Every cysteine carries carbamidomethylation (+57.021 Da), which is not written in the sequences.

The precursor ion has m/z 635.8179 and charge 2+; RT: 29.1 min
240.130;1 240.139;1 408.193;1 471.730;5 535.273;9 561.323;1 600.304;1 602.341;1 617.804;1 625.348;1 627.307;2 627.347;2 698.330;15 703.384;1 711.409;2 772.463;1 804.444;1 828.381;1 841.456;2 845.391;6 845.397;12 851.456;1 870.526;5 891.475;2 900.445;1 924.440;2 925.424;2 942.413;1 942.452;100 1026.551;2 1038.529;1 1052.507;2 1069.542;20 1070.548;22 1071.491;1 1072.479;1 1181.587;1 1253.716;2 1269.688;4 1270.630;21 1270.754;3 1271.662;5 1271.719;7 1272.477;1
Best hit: AEKPFYCSLR (confident, 99%)
Mods: only the fixed ones
Precursor error: +2.9 ppm
Intensity explained: 70%
Cleavages seen: 6 of 9
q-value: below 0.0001
Order taken from the database: C7-R10
Ion assignments:
| m/z | ion |
|---|---|
| 535.27 | y4 |
| 698.33 | y5 +Y |
| 845.40 | y6 +F |
| 942.45 | y7 +P |
| 471.73 | y7++ |
| 1070.55 | y8 +K |
| 600.30 | y9++ +E |
| 828.38 | y6-NH3 |
| 924.44 | y7-H2O |
| 925.42 | y7-NH3 |
| 1181.59 | y9-H2O |
| 627.31 | prec-NH3++ |
| 1270.63 | prec |
| 408.19 | int(PFY) |

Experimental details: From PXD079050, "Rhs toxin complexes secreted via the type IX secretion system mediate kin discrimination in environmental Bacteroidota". The specimen is from Chryseobacterium nematophagum. The sample: material: culture supernatant (secreted proteins); genotype: wild type; time: overnight culture; extract: TCA precipitation. Digestion protease: trypsin. MS used: timsTOF HT.